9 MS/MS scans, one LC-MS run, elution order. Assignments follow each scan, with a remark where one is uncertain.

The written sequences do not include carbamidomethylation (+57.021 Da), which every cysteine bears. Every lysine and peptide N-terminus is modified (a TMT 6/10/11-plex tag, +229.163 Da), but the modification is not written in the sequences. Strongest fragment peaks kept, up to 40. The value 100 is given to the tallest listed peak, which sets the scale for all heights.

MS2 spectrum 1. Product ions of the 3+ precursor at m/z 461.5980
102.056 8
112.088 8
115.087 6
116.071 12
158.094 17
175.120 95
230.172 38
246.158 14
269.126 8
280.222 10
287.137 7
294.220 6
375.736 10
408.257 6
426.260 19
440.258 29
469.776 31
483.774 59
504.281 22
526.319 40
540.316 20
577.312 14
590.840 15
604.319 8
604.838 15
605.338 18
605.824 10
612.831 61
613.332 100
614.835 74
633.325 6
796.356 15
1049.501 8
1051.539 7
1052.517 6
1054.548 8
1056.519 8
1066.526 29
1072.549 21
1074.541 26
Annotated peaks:
y1 +R 175.120
y4 +SLE 504.281
y5 +E 633.325
y6 +M(+31.99) 796.356
b1^2 +K 294.220
b2^2 +M(+31.99) 375.736
b3^2 +E 440.258
b4^2 +S 483.774
b5^2 +L 540.316
b6^2 +E 604.838
y1-NH3 158.094
y2-NH3 287.137
imm(E) 102.056
imm(R-NH3) 112.088
tag ion 230.172
b6^2 M+1 605.338
Potential peptides:
1) KM(+31.99)ESLER, 90%
Error: +5.8 ppm | Explained intensity: 41% | Bonds covered: 6 of 6 | Organism: Desulfitobacterium hafniense | Precursor neutral mass: 1381.772 Da

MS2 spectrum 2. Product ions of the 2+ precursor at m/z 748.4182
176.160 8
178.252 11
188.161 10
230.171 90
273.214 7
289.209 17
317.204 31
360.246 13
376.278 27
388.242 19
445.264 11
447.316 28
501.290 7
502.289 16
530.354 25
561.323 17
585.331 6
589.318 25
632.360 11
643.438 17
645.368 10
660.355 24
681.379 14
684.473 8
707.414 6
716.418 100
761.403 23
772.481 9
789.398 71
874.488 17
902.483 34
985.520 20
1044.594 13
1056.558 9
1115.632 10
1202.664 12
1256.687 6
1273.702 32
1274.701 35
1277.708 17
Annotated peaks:
y1 +K 376.278
y2 +A 447.316
b1 +S 317.204
b2 +A 388.242
b3 +G 445.264
b4 +G 502.289
b5 +S 589.318
b6 +A 660.355
b7 +Q(+0.98) 789.398
b8 +L 902.483
y3-CH4SO 530.354
y4-CH4SO 643.438
y5-CH4SO 772.481
y9-CH4SO 1044.594
y10-CH4SO 1115.632
b9-CH4SO 985.520
b10-CH4SO 1056.558
a1 289.209
a2 360.246
a5 561.323
a6 632.360
a7 761.403
a8 874.488
precursor-CH4SO^2 716.418
tag ion 230.171
Potential peptides:
1) SAGGSAQ(+0.98)LM(+15.99)AK, 99%
Error: +6.7 ppm | Explained intensity: 78% | Bonds covered: 10 of 10 | Organism: Desulfitobacterium hafniense | Precursor neutral mass: 1494.822 Da

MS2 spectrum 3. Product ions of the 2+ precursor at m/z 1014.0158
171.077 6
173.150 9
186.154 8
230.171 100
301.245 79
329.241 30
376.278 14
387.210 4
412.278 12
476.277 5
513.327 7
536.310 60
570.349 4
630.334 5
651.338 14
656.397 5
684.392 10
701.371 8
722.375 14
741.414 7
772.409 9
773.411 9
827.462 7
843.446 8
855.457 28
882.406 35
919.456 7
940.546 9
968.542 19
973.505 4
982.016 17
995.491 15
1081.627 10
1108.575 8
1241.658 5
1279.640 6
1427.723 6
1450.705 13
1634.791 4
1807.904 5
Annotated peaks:
y1 +K 376.278
y2 +C 536.310
y3 +D 651.338
y4 +A 722.375
y5 +C 882.406
y6 +I 995.491
y7 +L 1108.575
y9 +GN 1279.640
y11 +GN 1450.705
b1 +V 329.241
b2 +M(+15.99) 476.277
b7 919.456
y13-CH4SO 1634.791
b2-CH4SO 412.278
b3-CH4SO 513.327
b4-CH4SO 570.349
b5-CH4SO 684.392
b6-CH4SO 741.414
b7-CH4SO 855.457
b8-CH4SO 968.542
b9-CH4SO 1081.627
b10-CH4SO 1241.658
b12-CH4SO 1427.723
a1 301.245
precursor-CH4SO^2 982.016
internal-LIC 387.210
tag ion 230.171
Potential peptides:
1) VM(+15.99)TGNGNLICADCK, 99%
Error: +5.9 ppm | Explained intensity: 85% | Bonds covered: 11 of 13 | Organism: Desulfitobacterium hafniense | Precursor neutral mass: 2026.017 Da

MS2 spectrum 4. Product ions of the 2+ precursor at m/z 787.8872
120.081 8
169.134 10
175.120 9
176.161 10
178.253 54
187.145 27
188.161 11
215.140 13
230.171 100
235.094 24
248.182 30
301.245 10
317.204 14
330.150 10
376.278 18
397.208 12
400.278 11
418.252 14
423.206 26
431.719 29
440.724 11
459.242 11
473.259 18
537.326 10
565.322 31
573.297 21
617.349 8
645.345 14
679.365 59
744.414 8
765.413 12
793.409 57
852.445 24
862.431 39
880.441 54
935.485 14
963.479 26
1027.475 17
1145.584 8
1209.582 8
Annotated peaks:
y2 +TD 235.094
b1 +S 317.204
b2 +T 418.252
b3 +F 565.322
b4 +N 679.365
b5 +N 793.409
b6 +S 880.441
b7 +M(+15.99) 1027.475
b6-H2O 862.431
b7-CH4SO 963.479
b9-H2O 1209.582
a3 537.326
a5 765.413
a6 852.445
imm(F) 120.081
tag ion 230.171
Potential peptides:
1) STFNNSM(+15.99)VTITD, 99%
Error: +6.5 ppm | Explained intensity: 56% | Bonds covered: 8 of 11 | Organism: Desulfitobacterium hafniense | Precursor neutral mass: 1573.760 Da

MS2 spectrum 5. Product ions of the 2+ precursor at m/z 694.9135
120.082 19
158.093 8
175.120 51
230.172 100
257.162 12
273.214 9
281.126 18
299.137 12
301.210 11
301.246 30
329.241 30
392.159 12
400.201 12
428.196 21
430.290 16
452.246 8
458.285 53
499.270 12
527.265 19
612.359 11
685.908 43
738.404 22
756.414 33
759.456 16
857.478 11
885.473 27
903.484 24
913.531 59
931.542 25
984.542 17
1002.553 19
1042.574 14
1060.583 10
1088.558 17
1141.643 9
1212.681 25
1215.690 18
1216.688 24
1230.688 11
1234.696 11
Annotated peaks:
y1 +R 175.120
y8 931.542
y9 +E 1060.583
b1 +V 329.241
b2 +E 458.285
b5 +P(+15.99)GQ 756.414
b6 +F 903.484
b7 +V 1002.553
y1-NH3 158.093
y2-NH3 257.162
y9-H2O 1042.574
b5-H2O 738.404
b6-H2O 885.473
b7-H2O 984.542
a1 301.246
a2 430.290
precursor-H2O^2 685.908
internal-P(+15.99)GQ 299.137
imm(F) 120.082
tag ion 230.172
Potential peptides:
1) VEP(+15.99)GQFVIVR, 50%
Precursor neutral mass: 1387.812 Da

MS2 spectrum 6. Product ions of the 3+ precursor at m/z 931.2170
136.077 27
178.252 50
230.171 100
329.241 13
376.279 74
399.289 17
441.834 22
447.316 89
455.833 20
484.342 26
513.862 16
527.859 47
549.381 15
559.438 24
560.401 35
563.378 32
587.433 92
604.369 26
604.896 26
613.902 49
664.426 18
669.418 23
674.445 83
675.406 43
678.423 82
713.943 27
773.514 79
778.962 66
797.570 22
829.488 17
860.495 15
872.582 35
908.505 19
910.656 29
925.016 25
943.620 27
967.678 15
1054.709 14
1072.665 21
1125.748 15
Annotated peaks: no ion series assigned
Potential peptides: no confident match
Precursor neutral mass: 2790.629 Da

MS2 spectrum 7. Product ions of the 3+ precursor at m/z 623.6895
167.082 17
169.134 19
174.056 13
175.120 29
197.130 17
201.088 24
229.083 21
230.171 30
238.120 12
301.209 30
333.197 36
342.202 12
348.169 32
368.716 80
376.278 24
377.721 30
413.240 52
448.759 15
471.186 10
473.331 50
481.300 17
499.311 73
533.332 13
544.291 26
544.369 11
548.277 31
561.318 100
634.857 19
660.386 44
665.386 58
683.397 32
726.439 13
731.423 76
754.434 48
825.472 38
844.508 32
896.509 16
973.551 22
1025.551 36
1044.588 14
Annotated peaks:
y1 +R 175.120
y4 +PVW(+3.99) 561.318
y5 +V 660.386
y6 +A 731.423
y7 +L 844.508
y8 +E 973.551
y9 +A 1044.588
b1 +A 301.209
b3 +PT 499.311
b5 +PS 683.397
b6 +A 754.434
b7 +A 825.472
b8 +A 896.509
b9 +E 1025.551
y2-NH3 348.169
y4-NH3 544.291
b3-H2O 481.300
b5-H2O 665.386
a6 726.439
internal-VP-CO 169.134
internal-VP 197.130
internal-AE 201.088
internal-ELAV 413.240
tag ion 230.171
Potential peptides:
1) APTPSAAAELAVPVW(+3.99)R, 90%
Error: +5.8 ppm | Explained intensity: 69% | Bonds covered: 11 of 15 | Organism: Desulfitobacterium hafniense | Precursor neutral mass: 1868.047 Da

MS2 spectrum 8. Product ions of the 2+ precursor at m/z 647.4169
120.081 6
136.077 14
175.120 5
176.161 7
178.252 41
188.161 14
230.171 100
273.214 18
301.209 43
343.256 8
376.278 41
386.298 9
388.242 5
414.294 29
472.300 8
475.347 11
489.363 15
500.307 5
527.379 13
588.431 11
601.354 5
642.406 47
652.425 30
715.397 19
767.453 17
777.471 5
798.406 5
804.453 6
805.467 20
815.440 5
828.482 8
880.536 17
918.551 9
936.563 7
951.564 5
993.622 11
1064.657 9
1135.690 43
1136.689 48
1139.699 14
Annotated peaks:
y1 +K 376.278
y2 +L 489.363
y3 +Y 652.425
y4 +N(+0.98) 767.453
y5 +L 880.536
y6 +L 993.622
b1 +A 301.209
b2 +L 414.294
b3 +L 527.379
b4 +N(+0.98) 642.406
b5 +Y 805.467
b6 +L 918.551
a1 273.214
a2 386.298
a5 777.471
imm(Y) 136.077
tag ion 230.171
Potential peptides:
1) ALLN(+0.98)YLK, 99%
Error: +6.4 ppm | Explained intensity: 60% | Bonds covered: 6 of 6 | Organism: Desulfitobacterium hafniense | Precursor neutral mass: 1292.819 Da

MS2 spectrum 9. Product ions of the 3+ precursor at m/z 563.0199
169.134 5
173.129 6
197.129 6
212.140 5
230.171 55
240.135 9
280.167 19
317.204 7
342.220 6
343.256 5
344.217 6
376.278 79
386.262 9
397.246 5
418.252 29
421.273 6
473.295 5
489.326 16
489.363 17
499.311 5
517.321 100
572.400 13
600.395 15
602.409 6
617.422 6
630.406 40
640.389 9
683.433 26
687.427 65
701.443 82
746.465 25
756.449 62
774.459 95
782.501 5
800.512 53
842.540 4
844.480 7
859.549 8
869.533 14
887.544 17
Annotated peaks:
y1 +K 376.278
y2 +I 489.363
y3 +T(-18.01) 572.400
y4 +E 701.443
y5 +V 800.512
b1 +S 317.204
b2 +T 418.252
b3 +V 517.321
b4 +I 630.406
b5 +G 687.427
b6 +S 774.459
b7 +I 887.544
y4-H2O 683.433
y4-H2O^2 342.220
y5-H2O 782.501
b3-H2O 499.311
b6-H2O 756.449
b7-H2O 869.533
a3 489.326
a4 602.409
a6 746.465
a7 859.549
internal-T(-18.01)I-CO 169.134
internal-T(-18.01)I 197.129
tag ion 230.171
Potential peptides:
1) STVIGSIVET(-18.01)IK, 90%
Error: +2.7 ppm | Explained intensity: 88% | Bonds covered: 11 of 11 | Organism: Desulfitobacterium hafniense | Precursor neutral mass: 1686.038 Da

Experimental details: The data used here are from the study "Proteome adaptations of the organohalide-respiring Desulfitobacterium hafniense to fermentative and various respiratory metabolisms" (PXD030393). Sample source (organism): Desulfitobacterium hafniense DCB-2. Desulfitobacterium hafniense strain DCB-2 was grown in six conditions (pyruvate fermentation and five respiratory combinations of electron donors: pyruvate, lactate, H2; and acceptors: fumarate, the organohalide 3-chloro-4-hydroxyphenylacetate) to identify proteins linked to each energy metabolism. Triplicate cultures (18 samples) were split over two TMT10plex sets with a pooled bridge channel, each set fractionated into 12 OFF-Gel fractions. Recorded for this sample: strain: DCB-2; material: cells; extract: OFF-Gel peptide fraction; fraction: 07. The peptides come from proteins digested with trypsin. Acquisition: HCD on Orbitrap Fusion Lumos.